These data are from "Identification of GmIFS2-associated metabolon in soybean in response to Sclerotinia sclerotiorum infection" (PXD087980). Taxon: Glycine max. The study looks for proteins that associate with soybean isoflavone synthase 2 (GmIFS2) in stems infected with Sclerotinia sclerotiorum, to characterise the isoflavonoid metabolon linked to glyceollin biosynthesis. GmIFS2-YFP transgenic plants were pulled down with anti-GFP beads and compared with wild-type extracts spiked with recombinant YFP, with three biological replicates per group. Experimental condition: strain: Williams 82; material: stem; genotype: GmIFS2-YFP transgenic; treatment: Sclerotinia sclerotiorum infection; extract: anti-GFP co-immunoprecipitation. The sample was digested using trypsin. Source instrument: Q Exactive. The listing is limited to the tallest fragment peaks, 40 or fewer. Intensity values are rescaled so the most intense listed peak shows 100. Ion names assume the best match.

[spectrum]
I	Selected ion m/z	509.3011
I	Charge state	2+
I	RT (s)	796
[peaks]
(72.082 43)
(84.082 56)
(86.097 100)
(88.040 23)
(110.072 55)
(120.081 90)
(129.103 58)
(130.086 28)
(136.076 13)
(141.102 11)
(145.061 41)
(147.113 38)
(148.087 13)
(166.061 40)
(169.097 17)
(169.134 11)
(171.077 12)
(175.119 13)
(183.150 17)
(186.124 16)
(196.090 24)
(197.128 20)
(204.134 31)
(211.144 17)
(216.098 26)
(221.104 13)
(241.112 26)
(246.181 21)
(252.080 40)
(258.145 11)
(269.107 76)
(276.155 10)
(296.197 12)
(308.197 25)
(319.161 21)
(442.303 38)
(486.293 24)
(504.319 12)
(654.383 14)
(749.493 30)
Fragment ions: imm V at 72.082; imm K-NH3 at 84.082; imm L/I at 86.097; imm H at 110.072; y1-H2O at 129.103; y1-NH3 at 130.086; y1 at 147.113; a2 at 241.112; y2 at 246.181; b2 at 269.107; int PVV at 296.197; int PPL at 308.197; y4 at 442.303; int PPLPV at 504.319; y7 at 749.493
Candidates:
* MHPPLPVVK	99%
Formula: C48H80N12O10S | Calculated mass: 1016.5841 Da | Precursor mass error: +3.5 ppm | Share of listed intensity explained: 52% | Precursor neutral mass: 1016.588 Da | Order taken from the database: M1-H2, P3-L5, P6-V7